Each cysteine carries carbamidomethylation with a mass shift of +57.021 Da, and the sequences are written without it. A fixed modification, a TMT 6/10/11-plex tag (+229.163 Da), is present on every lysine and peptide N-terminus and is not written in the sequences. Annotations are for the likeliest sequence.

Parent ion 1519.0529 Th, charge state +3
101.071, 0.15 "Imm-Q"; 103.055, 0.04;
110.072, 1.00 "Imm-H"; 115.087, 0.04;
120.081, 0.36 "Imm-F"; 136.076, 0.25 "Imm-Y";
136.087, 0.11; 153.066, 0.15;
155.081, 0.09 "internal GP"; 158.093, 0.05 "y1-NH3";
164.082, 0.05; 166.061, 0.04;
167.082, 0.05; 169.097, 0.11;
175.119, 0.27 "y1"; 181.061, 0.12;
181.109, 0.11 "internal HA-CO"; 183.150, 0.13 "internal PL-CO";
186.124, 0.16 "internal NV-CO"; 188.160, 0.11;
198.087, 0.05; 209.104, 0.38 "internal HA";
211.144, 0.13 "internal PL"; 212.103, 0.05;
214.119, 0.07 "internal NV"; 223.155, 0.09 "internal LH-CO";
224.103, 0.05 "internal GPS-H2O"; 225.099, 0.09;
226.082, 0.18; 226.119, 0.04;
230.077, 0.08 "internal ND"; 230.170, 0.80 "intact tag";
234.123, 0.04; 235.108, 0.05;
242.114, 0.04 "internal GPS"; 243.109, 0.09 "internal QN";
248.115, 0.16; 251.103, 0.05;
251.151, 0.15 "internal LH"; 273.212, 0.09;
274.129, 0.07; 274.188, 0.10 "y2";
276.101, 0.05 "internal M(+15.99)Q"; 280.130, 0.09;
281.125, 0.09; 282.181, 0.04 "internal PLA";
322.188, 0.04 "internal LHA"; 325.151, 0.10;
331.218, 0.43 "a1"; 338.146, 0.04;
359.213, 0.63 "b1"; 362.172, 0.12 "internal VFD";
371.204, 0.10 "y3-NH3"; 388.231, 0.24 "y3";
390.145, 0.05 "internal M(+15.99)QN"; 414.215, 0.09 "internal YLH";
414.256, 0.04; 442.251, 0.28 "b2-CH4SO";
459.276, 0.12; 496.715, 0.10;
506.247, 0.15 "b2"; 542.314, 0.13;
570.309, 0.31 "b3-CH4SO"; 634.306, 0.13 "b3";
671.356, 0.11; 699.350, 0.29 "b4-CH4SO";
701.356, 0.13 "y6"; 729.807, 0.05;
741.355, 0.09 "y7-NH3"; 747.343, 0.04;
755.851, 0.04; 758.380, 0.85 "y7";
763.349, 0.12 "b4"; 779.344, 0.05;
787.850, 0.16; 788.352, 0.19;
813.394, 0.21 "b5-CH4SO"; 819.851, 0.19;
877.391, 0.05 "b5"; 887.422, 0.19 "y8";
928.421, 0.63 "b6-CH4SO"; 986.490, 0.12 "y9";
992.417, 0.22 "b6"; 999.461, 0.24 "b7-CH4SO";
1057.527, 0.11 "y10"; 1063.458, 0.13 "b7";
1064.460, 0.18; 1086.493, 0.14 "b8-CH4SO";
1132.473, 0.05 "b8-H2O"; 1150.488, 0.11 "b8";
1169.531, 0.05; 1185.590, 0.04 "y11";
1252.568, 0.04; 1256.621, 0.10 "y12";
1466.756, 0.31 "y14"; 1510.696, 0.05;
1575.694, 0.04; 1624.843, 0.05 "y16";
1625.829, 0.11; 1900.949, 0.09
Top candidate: EM(+15.99)QENDASM(+15.99)QNVVFDYLHATAFQGTPLAQAVEGPSENVR
Match confidence: 0.99
Next best: none
Modifications: oxidation on M2 and oxidation on M9 | Matched intensity: 75% | Bonds covered: 20 of 38 | Source protein: Cytochrome b-c1 complex subunit 1, mitochondrial (Uqcrc1, Q9CZ13) | Residues: 171-209 | Precursor neutral mass: 4554.137 Da | Order taken from the database: M9-Q23, G24-T25, P26-L27, P34-E36

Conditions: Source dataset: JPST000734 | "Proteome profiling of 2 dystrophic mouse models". Sample: Mus musculus. Experimental condition: strain: C57BL/6 background; material: tibialis anterior muscle; health: mixed: healthy and Duchenne muscular dystrophy models; multiplexed genotypes: wild type, mdx, mdx52 (3 mice each); fraction: IEF fraction 17. Protein digestion was performed with trypsin. Precursors were fragmented using HCD; instrument: Q Exactive.